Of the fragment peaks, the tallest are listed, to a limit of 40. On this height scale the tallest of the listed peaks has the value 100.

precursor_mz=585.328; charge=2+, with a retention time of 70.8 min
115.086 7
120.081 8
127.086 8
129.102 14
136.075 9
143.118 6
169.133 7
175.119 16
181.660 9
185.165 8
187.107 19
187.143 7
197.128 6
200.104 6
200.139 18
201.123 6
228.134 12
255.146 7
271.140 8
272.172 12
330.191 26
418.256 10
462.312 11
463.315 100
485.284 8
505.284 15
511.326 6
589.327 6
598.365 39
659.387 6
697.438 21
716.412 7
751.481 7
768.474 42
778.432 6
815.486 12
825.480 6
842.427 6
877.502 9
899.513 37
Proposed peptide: AAQMAVLNVPR
Estimated probability: 99%
Modified residues: none
Formula: C50H88N16O14S
Monoisotopic mass: 1168.6387 Da
Backbone bonds with an ion: 7 of 10
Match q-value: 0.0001
Organism: Mycobacterium tuberculosis
Peak annotations:
115.086 7 a2
120.081 8 unknown
127.086 8 unknown
129.102 14 unknown
136.075 9 unknown
143.118 6 unknown
169.133 7 unknown
175.119 16 y1
181.660 9 unknown
185.165 8 unknown
187.107 19 unknown
187.143 7 unknown
197.128 6 unknown
200.104 6 unknown
200.139 18 unknown
201.123 6 unknown
228.134 12 unknown
255.146 7 y2-NH3
271.140 8 b3
272.172 12 y2
330.191 26 unknown
418.256 10 unknown
462.312 11 unknown
463.315 100 unknown
485.284 8 y4
505.284 15 unknown
511.326 6 unknown
589.327 6 unknown
598.365 39 y5
659.387 6 unknown
697.438 21 y6
716.412 7 unknown
751.481 7 unknown
768.474 42 y7
778.432 6 unknown
815.486 12 unknown
825.480 6 unknown
842.427 6 unknown
877.502 9 unknown
899.513 37 y8

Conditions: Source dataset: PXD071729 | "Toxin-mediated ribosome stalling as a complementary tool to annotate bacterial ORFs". The sample under study is from Mycobacterium tuberculosis H37Rv. Digestion of the proteins employed trypsin. The spectra were recorded on Orbitrap Eclipse.